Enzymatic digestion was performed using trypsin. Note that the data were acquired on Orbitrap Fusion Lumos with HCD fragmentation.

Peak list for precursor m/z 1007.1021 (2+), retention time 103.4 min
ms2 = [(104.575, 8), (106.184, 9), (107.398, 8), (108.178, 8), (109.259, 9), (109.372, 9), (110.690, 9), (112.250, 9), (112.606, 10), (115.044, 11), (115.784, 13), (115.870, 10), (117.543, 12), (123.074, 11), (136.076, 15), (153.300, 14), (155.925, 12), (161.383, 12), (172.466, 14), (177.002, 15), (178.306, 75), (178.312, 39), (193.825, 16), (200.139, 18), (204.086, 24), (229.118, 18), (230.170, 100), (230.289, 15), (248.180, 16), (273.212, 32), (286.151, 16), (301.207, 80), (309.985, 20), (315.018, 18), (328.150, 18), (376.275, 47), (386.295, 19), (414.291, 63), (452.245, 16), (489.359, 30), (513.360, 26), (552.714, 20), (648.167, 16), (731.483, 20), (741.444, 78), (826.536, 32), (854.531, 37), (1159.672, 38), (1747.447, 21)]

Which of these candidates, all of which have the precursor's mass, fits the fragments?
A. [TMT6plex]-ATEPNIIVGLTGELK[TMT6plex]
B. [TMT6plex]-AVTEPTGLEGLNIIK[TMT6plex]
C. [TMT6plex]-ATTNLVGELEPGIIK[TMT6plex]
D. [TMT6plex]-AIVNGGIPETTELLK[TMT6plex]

[TMT6plex]-AIVNGGIPETTELLK[TMT6plex], labeled D.

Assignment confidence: high
Ions assigned: 230.170 [tag ion]; 273.212 [a1]; 301.207 [b1]; 328.150 [int. PET]; 376.275 [y1]; 386.295 [a2]; 414.291 [b2]; 489.359 [y2]; 513.360 [b3]; 731.483 [y4]; 741.444 [b6]; 826.536 [a7]; 854.531 [b7]; 1159.672 [y8]